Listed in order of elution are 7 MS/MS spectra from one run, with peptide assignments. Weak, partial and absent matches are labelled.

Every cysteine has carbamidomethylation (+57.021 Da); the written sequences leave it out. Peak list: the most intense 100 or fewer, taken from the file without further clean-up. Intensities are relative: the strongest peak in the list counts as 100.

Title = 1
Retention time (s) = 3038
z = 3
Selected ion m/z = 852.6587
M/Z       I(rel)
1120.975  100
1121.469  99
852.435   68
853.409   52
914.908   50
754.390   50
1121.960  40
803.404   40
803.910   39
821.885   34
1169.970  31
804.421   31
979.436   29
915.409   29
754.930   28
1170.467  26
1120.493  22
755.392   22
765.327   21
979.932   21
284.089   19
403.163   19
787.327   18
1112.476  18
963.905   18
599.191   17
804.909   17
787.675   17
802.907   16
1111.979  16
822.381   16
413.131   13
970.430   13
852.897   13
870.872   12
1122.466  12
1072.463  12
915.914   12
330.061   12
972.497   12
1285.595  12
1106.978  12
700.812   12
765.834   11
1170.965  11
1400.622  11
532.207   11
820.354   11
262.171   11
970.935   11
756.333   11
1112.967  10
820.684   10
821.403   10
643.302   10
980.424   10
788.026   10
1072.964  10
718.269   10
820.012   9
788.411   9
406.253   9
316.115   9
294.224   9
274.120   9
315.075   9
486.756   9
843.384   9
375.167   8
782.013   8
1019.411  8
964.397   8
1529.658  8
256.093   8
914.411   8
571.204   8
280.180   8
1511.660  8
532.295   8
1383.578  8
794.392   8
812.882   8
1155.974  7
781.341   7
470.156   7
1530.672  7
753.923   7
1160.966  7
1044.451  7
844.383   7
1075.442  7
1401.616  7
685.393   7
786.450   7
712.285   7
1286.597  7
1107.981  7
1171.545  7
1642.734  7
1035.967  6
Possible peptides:
1) FS(+79.97)GEEGEIEDDES(+79.97)GTENR(+6.02)EEK(+4.03) [near certain]
Modified residues: phosphorylation on S2, phosphorylation on S13, a heavy SILAC label on R18 and a SILAC label on K21
Precursor mass error: +1.4 ppm
Peak assignments:
m/z 280.180: y2
m/z 685.393: y5
m/z 972.497: y8
m/z 486.756: y8++
m/z 1383.578: y11
m/z 870.872: y14++
m/z 963.905: y16++
m/z 315.075: b2
m/z 262.171: y2-H2O
m/z 1285.595: y11-H3PO4
m/z 643.302: y11-H3PO4++
m/z 1400.622: y12-H3PO4
m/z 700.812: y12-H3PO4++
m/z 1529.658: y13-H3PO4
m/z 765.327: y13-H3PO4++
m/z 1642.734: y14-H3PO4
m/z 821.885: y14-H3PO4++
m/z 914.908: y16-H3PO4++
m/z 979.436: y17-H3PO4++
m/z 1019.411: y17-H2O++
m/z 1072.463: y19-H3PO4++
m/z 1155.974: y20-H3PO4++
m/z 274.120: b3-H3PO4
m/z 403.163: b4-H3PO4
m/z 532.207: b5-H3PO4
m/z 718.269: b7-H3PO4
m/z 1075.442: b10-H3PO4
m/z 820.012: p-H3PO4+++
m/z 316.115: GEE internal
m/z 765.834: y13-H3PO4++ M+1
m/z 822.381: y14-H3PO4++ M+1
m/z 915.409: y16-H3PO4++ M+1
m/z 915.914: y16-H3PO4++ M+2
m/z 979.932: y17-H3PO4++ M+1
m/z 1072.964: y19-H3PO4++ M+1
m/z 1286.597: y11-H3PO4 M+1
m/z 1401.616: y12-H3PO4 M+1
m/z 1530.672: y13-H3PO4 M+1

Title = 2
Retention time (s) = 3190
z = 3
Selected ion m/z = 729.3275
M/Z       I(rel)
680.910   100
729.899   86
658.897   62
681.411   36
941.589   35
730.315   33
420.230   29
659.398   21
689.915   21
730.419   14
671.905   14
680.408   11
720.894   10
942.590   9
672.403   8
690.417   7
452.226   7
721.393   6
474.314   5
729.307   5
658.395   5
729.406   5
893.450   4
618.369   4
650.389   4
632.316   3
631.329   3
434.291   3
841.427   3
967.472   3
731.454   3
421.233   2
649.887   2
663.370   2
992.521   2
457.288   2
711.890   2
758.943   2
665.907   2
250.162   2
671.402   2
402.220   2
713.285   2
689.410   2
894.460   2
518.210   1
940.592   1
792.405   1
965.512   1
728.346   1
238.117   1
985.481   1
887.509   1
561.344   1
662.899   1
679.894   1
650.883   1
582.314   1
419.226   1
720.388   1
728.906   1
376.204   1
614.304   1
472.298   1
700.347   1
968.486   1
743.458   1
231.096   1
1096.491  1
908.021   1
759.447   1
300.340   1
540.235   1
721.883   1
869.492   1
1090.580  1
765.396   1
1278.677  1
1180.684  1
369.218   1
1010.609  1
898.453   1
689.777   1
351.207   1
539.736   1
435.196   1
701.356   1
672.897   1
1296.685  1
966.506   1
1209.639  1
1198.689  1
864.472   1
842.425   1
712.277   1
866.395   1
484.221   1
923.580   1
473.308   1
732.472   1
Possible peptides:
1) AVSM(+15.99)HEVNT(+79.97)EVTENDPVSK(+4.03) [toss-up]
2) AVS(+79.97)M(+15.99)HEVNTEVTENDPVSK(+4.03) [toss-up]
The site of the modification is ambiguous.
Peak assignments for the first candidate:
m/z 434.291: y4
m/z 792.405: y7
m/z 893.450: y8
m/z 992.521: y9
m/z 484.221: b9-H3PO4++
m/z 894.460: y8 M+1

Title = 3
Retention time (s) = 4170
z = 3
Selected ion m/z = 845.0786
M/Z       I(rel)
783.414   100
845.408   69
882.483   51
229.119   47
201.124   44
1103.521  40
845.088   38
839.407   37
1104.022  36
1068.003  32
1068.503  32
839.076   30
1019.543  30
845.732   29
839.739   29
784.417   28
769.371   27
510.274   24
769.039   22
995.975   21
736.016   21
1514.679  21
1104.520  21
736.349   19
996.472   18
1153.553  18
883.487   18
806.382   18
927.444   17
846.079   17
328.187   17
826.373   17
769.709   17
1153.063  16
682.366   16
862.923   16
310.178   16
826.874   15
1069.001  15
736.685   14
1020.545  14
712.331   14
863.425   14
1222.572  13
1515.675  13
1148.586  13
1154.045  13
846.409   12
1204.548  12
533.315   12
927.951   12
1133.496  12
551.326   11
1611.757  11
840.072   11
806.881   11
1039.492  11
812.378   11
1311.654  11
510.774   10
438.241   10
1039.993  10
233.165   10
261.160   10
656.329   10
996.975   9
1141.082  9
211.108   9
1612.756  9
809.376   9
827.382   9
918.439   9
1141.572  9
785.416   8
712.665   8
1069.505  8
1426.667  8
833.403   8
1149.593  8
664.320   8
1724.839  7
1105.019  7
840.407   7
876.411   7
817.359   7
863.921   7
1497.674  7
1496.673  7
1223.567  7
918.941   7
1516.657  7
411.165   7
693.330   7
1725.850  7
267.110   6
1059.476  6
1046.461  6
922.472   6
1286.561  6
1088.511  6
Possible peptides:
1) EVVAGSHELGQDYEHVTMLQER(+6.02) [near certain]
Modified residues: a heavy SILAC label on R22
Precursor mass error: +5.1 ppm
Peak assignments:
m/z 438.241: y3
m/z 551.326: y4
m/z 682.366: y5
m/z 783.414: y6
m/z 882.483: y7
m/z 1019.543: y8
m/z 510.274: y8++
m/z 1148.586: y9
m/z 1311.654: y10
m/z 656.329: y10++
m/z 1426.667: y11
m/z 1611.757: y13
m/z 806.382: y13++
m/z 1724.839: y14
m/z 862.923: y14++
m/z 927.444: y15++
m/z 995.975: y16++
m/z 1039.492: y17++
m/z 1068.003: y18++
m/z 1103.521: y19++
m/z 736.016: y19+++
m/z 1153.063: y20++
m/z 769.039: y20+++
m/z 229.119: b2
m/z 328.187: b3
m/z 809.376: b8
m/z 922.472: b9
m/z 1222.572: b12
m/z 1514.679: b14
m/z 826.373: b15++
m/z 533.315: y4-H2O
m/z 918.439: y15-H2O++
m/z 211.108: b2-H2O
m/z 1496.673: b14-H2O
m/z 201.124: a2
m/z 839.076: p-H2O+++
m/z 267.110: HE internal
m/z 411.165: GSHE internal
m/z 510.774: y8++ M+1
m/z 736.349: y19+++ M+1
m/z 736.685: y19+++ M+2
m/z 769.371: y20+++ M+1
m/z 769.709: y20+++ M+2
m/z 784.417: y6 M+1
m/z 785.416: y6 M+2
m/z 806.881: y13++ M+1
m/z 826.874: b15++ M+1
m/z 827.382: b15++ M+2
m/z 839.407: p-H2O+++ M+1
m/z 839.739: p-H2O+++ M+2
m/z 840.072: p-H2O+++ M+3
m/z 863.425: y14++ M+1
m/z 863.921: y14++ M+2
m/z 883.487: y7 M+1
m/z 918.941: y15-H2O++ M+1
m/z 927.951: y15++ M+1
m/z 996.472: y16++ M+1
m/z 996.975: y16++ M+2
m/z 1020.545: y8 M+1
m/z 1039.993: y17++ M+1
m/z 1068.503: y18++ M+1
m/z 1069.001: y18++ M+2
m/z 1069.505: y18++ M+3
m/z 1104.022: y19++ M+1
m/z 1104.520: y19++ M+2
m/z 1105.019: y19++ M+3
m/z 1149.593: y9 M+1
m/z 1223.567: b12 M+1
m/z 1497.674: b14-H2O M+1
m/z 1515.675: b14 M+1
m/z 1612.756: y13 M+1
m/z 1725.850: y14 M+1

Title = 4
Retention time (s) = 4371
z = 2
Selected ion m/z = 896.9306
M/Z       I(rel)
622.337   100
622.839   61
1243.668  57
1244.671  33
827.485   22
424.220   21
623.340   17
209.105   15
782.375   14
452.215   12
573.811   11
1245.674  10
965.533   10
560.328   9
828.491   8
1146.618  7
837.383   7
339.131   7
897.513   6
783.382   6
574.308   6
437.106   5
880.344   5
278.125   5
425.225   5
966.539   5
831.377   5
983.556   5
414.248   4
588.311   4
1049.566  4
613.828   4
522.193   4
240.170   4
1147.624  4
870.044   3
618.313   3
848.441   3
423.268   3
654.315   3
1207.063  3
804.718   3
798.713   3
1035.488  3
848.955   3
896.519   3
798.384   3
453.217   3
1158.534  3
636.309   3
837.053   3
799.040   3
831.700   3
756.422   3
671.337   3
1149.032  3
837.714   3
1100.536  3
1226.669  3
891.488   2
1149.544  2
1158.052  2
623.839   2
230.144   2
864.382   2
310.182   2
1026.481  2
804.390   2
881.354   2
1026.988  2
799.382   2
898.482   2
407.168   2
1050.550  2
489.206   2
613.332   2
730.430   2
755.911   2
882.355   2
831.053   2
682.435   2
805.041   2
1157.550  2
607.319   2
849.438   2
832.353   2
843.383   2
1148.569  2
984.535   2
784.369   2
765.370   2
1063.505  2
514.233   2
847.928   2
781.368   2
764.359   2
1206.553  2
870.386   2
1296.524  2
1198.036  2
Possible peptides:
1) DS(+79.97)PGIPPSANAHQLFR(+6.02) [near certain]
Modified residues: phosphorylation on S2 and a heavy SILAC label on R16
Precursor mass error: +3.7 ppm
Peak assignments:
m/z 891.488: y7
m/z 1049.566: y9
m/z 1146.618: y10
m/z 573.811: y10++
m/z 1243.668: y11
m/z 622.337: y11++
m/z 755.911: y14++
m/z 437.106: b4
m/z 613.332: y11-H2O++
m/z 613.828: y11-NH3++
m/z 339.131: b4-H3PO4
m/z 452.215: b5-H3PO4
m/z 804.390: b9-H3PO4
m/z 847.928: p-H3PO4++
m/z 209.105: AH internal
m/z 453.217: b5-H3PO4 M+1
m/z 574.308: y10++ M+1
m/z 622.839: y11++ M+1
m/z 623.340: y11++ M+2
m/z 623.839: y11++ M+3
m/z 1147.624: y10 M+1
m/z 1244.671: y11 M+1
m/z 1245.674: y11 M+2

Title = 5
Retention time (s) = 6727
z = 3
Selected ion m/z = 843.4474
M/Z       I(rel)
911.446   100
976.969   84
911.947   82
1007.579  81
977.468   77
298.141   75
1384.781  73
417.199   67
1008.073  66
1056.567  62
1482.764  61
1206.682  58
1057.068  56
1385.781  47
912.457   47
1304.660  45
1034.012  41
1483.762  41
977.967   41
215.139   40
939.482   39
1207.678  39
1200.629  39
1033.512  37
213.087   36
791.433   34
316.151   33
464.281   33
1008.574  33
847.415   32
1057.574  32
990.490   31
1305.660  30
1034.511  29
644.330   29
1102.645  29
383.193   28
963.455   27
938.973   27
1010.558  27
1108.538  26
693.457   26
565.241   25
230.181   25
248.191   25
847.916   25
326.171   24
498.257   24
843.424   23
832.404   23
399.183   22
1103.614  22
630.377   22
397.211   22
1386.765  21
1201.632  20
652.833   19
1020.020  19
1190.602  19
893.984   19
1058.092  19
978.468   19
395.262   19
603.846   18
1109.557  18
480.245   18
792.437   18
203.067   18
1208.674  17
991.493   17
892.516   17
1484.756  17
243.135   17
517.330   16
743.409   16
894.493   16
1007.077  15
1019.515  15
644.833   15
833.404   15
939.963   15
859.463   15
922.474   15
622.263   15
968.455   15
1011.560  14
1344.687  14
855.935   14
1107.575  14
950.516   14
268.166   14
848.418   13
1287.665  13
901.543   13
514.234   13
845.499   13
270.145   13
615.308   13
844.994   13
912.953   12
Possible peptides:
1) DSITPDIATK(+4.03)PGQPLFLDSIS(+79.97)PK(+4.03) [likely]
2) DSITPDIATK(+4.03)PGQPLFLDS(+79.97)ISPK(+4.03) [long shot]
The site of the modification is ambiguous.
Peak assignments for the first candidate:
m/z 248.191: y2
m/z 615.308: y5
m/z 990.490: y8
m/z 1482.764: y13
m/z 893.984: y16++
m/z 950.516: y17++
m/z 1056.567: y19++
m/z 203.067: b2
m/z 316.151: b3
m/z 417.199: b4
m/z 1200.629: b12
m/z 230.181: y2-H2O
m/z 517.330: y5-H3PO4
m/z 892.516: y8-H3PO4
m/z 1102.645: y10-H3PO4
m/z 1384.781: y13-H3PO4
m/z 901.543: y17-H3PO4++
m/z 1007.579: y19-H3PO4++
m/z 1058.092: y20-H3PO4++
m/z 298.141: b3-H2O
m/z 399.183: b4-H2O
m/z 326.171: PDI internal
m/z 397.211: PDIA internal
m/z 498.257: PDIAT internal
m/z 630.377: PDIATK(+4.03) internal
m/z 894.493: y16++ M+1
m/z 991.493: y8 M+1
m/z 1008.073: y19-H3PO4++ M+1
m/z 1008.574: y19-H3PO4++ M+2
m/z 1057.068: y19++ M+1
m/z 1057.574: y19++ M+2
m/z 1201.632: b12 M+1
m/z 1385.781: y13-H3PO4 M+1
m/z 1483.762: y13 M+1
m/z 1484.756: y13 M+2

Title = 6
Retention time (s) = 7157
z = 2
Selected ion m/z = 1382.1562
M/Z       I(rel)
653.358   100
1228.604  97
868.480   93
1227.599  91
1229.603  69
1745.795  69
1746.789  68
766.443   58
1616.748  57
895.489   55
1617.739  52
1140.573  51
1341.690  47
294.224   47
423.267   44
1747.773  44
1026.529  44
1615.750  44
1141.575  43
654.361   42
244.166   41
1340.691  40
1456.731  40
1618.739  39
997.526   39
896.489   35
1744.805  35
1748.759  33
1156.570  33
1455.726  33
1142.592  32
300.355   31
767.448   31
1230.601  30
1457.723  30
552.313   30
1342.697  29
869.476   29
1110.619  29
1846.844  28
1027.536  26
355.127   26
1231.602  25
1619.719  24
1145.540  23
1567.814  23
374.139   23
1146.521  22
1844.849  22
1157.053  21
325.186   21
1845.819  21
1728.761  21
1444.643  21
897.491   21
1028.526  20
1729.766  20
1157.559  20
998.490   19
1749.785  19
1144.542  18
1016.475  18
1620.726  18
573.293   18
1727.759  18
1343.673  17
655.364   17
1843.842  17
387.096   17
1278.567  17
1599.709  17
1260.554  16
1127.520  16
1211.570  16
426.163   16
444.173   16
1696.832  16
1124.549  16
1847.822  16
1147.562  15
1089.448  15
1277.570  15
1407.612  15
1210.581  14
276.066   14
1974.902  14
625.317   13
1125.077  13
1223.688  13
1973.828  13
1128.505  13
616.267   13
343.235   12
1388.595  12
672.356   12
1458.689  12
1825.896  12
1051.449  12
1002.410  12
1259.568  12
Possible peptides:
1) S(+79.97)SPVPEM(+15.99)LEESQELLEPVVDDVPK selected as M+1 [likely]
2) SS(+79.97)PVPEM(+15.99)LEESQELLEPVVDDVPK selected as M+1 [long shot]
The site of the modification is ambiguous.
Peak assignments for the first candidate:
m/z 244.166: y2
m/z 343.235: y3
m/z 573.293: y5
m/z 672.356: y6
m/z 868.480: y8
m/z 997.526: y9
m/z 1110.619: y10
m/z 1223.688: y11
m/z 1567.814: y14
m/z 1696.832: y15
m/z 1825.896: y16
m/z 1156.570: y20++
m/z 1147.562: y20-H2O++
m/z 1973.828: b17-H2O
m/z 869.476: y8 M+1

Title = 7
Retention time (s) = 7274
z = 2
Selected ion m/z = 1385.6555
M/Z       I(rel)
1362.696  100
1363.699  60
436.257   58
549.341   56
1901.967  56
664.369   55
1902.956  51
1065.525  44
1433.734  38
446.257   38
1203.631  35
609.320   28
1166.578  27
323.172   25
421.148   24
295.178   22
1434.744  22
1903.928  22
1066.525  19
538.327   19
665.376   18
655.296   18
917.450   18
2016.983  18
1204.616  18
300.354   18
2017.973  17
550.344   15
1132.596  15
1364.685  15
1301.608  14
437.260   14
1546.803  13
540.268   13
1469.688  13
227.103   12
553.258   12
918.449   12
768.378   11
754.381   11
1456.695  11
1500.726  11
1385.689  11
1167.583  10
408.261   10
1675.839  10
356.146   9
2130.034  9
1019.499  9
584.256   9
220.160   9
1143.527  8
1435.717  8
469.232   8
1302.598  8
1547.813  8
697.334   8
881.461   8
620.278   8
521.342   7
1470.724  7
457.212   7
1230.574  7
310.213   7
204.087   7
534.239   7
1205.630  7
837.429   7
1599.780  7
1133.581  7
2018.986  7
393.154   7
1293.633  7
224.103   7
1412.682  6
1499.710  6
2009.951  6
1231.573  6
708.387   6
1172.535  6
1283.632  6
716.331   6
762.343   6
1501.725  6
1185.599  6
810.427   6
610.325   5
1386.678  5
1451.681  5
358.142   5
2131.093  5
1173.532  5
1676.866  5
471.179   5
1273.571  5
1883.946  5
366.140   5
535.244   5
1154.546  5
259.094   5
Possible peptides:
1) GS(+79.97)PVLLDPEELAPVTPM(+15.99)EVYPECK(+4.03) [very likely]
Modified residues: phosphorylation on S2, oxidation on M17 and a SILAC label on K24
Precursor mass error: +4.8 ppm
Peak assignments:
m/z 1172.535: y9
m/z 1273.571: y10
m/z 1469.688: y12
m/z 421.148: b4
m/z 534.239: b5
m/z 762.343: b7
m/z 1230.574: b11
m/z 1301.608: b12
m/z 1451.681: y12-H2O
m/z 1166.578: y20-H2O++
m/z 224.103: b3-H3PO4
m/z 323.172: b4-H3PO4
m/z 436.257: b5-H3PO4
m/z 549.341: b6-H3PO4
m/z 664.369: b7-H3PO4
m/z 1019.499: b10-H3PO4
m/z 1132.596: b11-H3PO4
m/z 1203.631: b12-H3PO4
m/z 393.154: a4
m/z 310.213: PVL internal
m/z 356.146: PEE internal
m/z 469.232: PEEL internal
m/z 538.327: PVLLD internal
m/z 540.268: PEELA internal
m/z 437.260: b5-H3PO4 M+1
m/z 535.244: b5 M+1
m/z 550.344: b6-H3PO4 M+1
m/z 665.376: b7-H3PO4 M+1
m/z 1173.532: y9 M+1
m/z 1231.573: b11 M+1

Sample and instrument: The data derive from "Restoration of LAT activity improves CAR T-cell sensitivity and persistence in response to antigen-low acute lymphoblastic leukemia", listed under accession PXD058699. Biological source: Homo sapiens. The sample: strain: Jurkat (CD22BBz CAR clone) co-incubated with NALM6; material: cells; time: 15 min co-incubation; extract: phosphopeptides (TiO2 and Fe-NTA enrichment); fraction: high pH fraction 11. The protease used was trypsin. Acquisition details: instrument Q Exactive HF-X, fragmentation HCD.